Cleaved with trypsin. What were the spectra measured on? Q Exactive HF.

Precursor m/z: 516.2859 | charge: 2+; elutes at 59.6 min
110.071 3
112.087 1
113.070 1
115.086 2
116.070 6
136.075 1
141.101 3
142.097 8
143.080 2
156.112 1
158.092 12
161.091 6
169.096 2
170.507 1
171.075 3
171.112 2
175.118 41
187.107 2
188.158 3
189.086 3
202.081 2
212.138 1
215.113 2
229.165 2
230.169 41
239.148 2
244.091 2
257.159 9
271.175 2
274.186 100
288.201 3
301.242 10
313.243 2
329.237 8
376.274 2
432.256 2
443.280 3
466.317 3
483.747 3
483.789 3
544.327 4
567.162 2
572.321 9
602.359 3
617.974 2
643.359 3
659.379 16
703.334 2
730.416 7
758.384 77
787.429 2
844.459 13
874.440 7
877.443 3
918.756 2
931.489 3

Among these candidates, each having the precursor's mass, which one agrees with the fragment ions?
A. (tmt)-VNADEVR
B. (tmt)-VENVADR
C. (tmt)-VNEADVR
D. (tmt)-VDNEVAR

C, i.e. (tmt)-VNEADVR. Matching the b and y ions to the spectrum gives 6 for A, 4 for B, 8 for C and 3 for D.

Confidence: 0.98
Ion assignments: imm R-NH3 at 112.09, y1-NH3 at 158.09, y1 at 175.12, tag ion at 230.17, int. NE at 244.09, y2-NH3 at 257.16, y2 at 274.19, a1 at 301.24, b1 at 329.24, b2 at 443.28, a3 at 544.33, b3 at 572.32, b4 at 643.36, y6 at 703.33, b5 at 758.38